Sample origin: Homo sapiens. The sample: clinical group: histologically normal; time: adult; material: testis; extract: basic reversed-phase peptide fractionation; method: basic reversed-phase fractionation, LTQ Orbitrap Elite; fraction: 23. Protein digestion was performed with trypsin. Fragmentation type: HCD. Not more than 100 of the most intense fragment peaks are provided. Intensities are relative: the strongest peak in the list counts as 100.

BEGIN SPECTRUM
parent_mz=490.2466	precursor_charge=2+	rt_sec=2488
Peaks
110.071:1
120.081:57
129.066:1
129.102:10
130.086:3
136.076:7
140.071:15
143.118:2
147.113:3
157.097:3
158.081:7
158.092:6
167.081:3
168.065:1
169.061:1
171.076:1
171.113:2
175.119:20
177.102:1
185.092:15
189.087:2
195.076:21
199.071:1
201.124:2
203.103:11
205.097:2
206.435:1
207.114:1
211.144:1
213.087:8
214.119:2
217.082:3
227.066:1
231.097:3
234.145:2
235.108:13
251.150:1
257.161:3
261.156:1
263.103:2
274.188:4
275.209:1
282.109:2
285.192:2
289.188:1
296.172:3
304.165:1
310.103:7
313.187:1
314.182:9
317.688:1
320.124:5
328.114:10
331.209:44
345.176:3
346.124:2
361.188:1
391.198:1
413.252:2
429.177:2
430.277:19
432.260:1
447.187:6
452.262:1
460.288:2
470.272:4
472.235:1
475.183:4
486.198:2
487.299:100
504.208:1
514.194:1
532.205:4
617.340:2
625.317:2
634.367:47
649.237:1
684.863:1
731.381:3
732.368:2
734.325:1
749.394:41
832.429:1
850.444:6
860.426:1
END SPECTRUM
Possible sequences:
  ETDFGVGVR 99%
Chemical formula: C42H66N12O15
Mass error: +1.6 ppm
Measured neutral mass: 978.479 Da
Residues the ladder does not order: none
Identified fragments: y1+ 175.119, y2+ 274.188, y3+ 331.209, y4+ 430.277, y5+ 487.299, y6+ 634.367, y6++ 317.688, y7+ 749.394, y8+ 850.444, b2+ 231.097, b3+ 346.124, y1-NH3+ 158.092, y2-NH3+ 257.161, y3-NH3+ 314.182, y4-NH3+ 413.252, y5-NH3+ 470.272, y6-NH3+ 617.340, y7-H2O+ 731.381, y7-NH3+ 732.368, y8-H2O+ 832.429, b2-H2O+ 213.087, b3-H2O+ 328.114, b4-H2O+ 475.183, b5-H2O+ 532.205, a2+ 203.103, internal GV-CO 129.102, internal GV 157.097, internal FG-CO 177.102, internal TD-CO 189.087, internal TD-H2O 199.071, internal FG 205.097, internal GVG 214.119, internal TD 217.082, internal DF-CO 235.108, internal DF 263.103, internal FGV 304.165, internal GVGV 313.187, internal DFG 320.124, internal FGVG 361.188, immonium F 120.081